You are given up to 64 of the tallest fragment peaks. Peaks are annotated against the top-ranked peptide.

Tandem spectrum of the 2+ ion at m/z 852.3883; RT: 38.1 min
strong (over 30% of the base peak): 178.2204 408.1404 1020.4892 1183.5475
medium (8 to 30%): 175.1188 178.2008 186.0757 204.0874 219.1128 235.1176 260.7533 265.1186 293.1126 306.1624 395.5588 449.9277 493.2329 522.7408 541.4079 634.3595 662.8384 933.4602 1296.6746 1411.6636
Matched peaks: 1020.4892 = y8, 408.1404 = b3, 1183.5475 = y9, 175.1188 = y1, 1411.6636 = y11, 933.4602 = y7, 293.1126 = b2, 265.1186 = a2
Proposed sequence: YEDLYSNC[Carbamidomethyl]ENLKR
ID confidence: firm
Mods: carbamidomethylation on C8
Elemental formula: C72H110N20O26S
Calculated mass: 1702.7621 Da
Bonds covered: 6 of 12
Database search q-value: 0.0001
Precursor neutral mass: 1702.762 Da
Residues whose order the peaks leave open: Y1-E2, N7-K12

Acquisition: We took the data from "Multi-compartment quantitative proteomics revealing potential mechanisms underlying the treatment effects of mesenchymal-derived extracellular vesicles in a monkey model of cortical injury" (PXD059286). Derived from Macaca mulatta. The sample: material: depleted plasma; health: cortical injury of primary motor cortex; time: 14 days after injury (before second infusion). The proteins had been digested by trypsin. Instrument = Orbitrap Fusion Lumos; fragmentation = HCD.